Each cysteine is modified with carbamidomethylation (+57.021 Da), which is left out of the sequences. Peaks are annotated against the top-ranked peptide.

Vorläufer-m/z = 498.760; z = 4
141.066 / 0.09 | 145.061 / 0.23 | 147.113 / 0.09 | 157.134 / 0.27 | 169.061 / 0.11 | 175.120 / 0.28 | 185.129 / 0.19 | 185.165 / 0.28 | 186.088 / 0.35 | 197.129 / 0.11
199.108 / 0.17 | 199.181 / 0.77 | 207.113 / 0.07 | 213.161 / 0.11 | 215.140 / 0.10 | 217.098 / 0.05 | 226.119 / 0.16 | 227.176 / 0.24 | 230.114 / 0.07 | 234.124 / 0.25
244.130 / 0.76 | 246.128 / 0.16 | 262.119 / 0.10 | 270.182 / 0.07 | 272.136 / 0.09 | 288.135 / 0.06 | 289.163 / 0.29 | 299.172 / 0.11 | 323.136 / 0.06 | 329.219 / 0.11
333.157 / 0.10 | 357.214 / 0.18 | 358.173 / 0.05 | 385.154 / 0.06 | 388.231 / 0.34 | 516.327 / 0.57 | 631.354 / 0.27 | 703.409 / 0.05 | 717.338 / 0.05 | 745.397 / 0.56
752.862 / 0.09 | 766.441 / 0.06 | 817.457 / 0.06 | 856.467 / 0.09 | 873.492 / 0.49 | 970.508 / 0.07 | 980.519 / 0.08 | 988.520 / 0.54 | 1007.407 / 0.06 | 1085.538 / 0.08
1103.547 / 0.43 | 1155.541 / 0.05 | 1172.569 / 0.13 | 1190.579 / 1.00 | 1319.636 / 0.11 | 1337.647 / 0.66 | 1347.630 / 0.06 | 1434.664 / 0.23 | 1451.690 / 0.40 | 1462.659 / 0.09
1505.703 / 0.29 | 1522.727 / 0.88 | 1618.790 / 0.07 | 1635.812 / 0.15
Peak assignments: y10 1190.579 | y13 1522.727 | II-CO internal 199.181 | b3 244.130 | y11 1337.647 | y4 516.327 | y6 745.397 | y8 988.520 | y7 873.492 | y9 1103.547 | y12 1451.690 | AN internal 186.088 | y3 388.231 | y13-NH3 1505.703 | y2 289.163 | y1 175.120 | VI-CO internal 185.165 | y5 631.354 | IA-CO internal 157.134 | NF-CO internal 234.124 | II internal 227.176 | y12-NH3 1434.664 | b2 145.061 | IA internal 185.129 | b4 357.214 | b3-H2O 226.119 | y14 1635.812 | y10-H2O 1172.569 | a4 329.219 | IAN internal 299.172 | y11-H2O 1319.636 | VI internal 213.161 | NF internal 262.119 | ANF internal 333.157 | y2-NH3 272.136 | y13-H2O++ 752.862 | y7-NH3 856.467 | y9-H2O 1085.538 | GVI internal 270.182 | y8-H2O 970.508 | y14-NH3 1618.790 | DKN internal 358.173 | y12-H2O++ 717.338
Call: SGVIIANFSDDKNDKVNR
Confidence: 0.99
Chemical formula: C84H138N26O30; Cleavages seen: 16 of 17; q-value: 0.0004; Taxon: Plasmodium falciparum; Order taken from the database: S1-G2

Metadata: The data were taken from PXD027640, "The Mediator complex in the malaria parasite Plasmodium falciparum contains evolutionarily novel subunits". Organism: Plasmodium falciparum 3D7. Experimental condition: strain: 3D7; genotype: PfMed31 HA-tagged; treatment: bait: PfMed31-HA. Peptides were produced with trypsin as the protease. Which instrument? Q Exactive.